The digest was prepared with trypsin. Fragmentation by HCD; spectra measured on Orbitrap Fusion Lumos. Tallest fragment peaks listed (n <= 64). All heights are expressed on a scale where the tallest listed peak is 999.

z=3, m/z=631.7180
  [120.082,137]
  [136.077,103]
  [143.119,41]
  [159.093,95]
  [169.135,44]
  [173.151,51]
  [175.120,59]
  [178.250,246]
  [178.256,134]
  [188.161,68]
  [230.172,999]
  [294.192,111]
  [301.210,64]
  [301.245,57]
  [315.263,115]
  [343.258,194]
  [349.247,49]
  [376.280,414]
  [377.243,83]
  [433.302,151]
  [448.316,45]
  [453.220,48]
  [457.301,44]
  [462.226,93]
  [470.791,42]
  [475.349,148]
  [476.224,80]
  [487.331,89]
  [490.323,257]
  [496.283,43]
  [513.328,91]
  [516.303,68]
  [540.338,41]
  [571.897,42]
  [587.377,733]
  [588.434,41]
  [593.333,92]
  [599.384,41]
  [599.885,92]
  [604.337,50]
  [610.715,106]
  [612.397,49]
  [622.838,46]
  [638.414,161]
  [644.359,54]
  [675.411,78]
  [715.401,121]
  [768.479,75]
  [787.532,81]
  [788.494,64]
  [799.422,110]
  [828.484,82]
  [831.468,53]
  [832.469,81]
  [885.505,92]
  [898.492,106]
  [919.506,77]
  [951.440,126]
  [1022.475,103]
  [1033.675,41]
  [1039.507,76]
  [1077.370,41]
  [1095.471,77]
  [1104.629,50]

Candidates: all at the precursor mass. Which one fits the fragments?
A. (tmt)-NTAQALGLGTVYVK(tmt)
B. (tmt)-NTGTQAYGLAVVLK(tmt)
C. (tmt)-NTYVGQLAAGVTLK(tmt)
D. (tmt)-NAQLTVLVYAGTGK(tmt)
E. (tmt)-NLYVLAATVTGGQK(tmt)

Option A: (tmt)-NTAQALGLGTVYVK(tmt). b and y ion matches: 8 for A, 2 for B, 1 for C, 2 for D and 2 for E.

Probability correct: 99%
Fragment assignments: y1 376.28, y2 475.35, y3 638.41, b3 516.30, b4 644.36, b5 715.40, b6 828.48, b7 885.51, imm. Y 136.08, intact tag 230.17